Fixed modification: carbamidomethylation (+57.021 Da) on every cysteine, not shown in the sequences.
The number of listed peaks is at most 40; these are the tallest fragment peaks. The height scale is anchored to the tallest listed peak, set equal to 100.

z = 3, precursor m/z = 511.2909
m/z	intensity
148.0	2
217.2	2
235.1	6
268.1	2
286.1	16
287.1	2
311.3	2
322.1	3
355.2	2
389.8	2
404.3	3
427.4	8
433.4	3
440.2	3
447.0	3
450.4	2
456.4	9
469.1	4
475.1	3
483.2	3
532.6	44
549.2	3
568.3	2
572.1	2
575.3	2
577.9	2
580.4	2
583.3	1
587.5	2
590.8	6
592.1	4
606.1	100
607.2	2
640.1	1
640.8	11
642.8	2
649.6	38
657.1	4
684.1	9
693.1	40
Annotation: 235.1 is y2 +SE; 322.1 is y3 +S; 469.1 is y4 +F; 389.8 is b7(2+); 440.2 is b8(2+) +T; 532.6 is b10(2+) +LA; 606.1 is b11(2+) +F; 649.6 is b12(2+) +S; 693.1 is b13(2+) +S; 684.1 is b13-H2O(2+); 456.4 is b13-H2O(3+); 640.8 is b12-NH3(2+) or b12-H2O(2+)
Leading candidate: RRLAPAITLAFSSE (confidence 90%)
Modifications: none
Formula: C68H114N20O20
Monoisotopic mass: 1530.8518 Da
Precursor error: -0.6 ppm
Backbone bonds with an ion: 6 of 13
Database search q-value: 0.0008
From protein: Probable mitochondrial import receptor subunit tom40 (tom40, O13656)
Protein's organism: Schizosaccharomyces pombe
Observed mass: 1530.851 Da

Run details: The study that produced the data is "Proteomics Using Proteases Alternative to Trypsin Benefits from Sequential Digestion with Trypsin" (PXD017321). Source organism: Schizosaccharomyces pombe OY26. Sample details: strain: oy26; material: whole cell lysate; extract: in-gel digest with GluC. enzyme=Glu-C. These are CID spectra acquired on LTQ Orbitrap Elite. Fragment tolerance: 0.5 m/z.